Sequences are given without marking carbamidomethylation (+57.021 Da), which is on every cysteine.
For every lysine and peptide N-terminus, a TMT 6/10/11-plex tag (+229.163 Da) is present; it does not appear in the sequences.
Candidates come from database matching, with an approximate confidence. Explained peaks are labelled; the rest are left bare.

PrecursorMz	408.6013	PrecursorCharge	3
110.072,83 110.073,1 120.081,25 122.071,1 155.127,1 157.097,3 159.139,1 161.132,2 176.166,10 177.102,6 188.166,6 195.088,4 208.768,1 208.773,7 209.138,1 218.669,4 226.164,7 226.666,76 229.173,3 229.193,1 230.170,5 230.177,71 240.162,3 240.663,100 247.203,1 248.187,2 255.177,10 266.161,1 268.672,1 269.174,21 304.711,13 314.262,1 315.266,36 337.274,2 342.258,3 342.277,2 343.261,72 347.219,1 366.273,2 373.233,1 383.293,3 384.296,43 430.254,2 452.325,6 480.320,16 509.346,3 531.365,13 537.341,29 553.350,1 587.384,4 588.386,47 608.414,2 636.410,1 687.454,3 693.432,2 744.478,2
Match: no confident match
Observed mass: 1222.782 Da

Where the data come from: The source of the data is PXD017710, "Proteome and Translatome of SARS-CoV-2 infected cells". The sample was prepared from Homo sapiens. Sample details: run type: fraction series; material: cells; fraction: 7. The digesting enzyme was trypsin. Instrument = Q Exactive HF; fragmentation = HCD.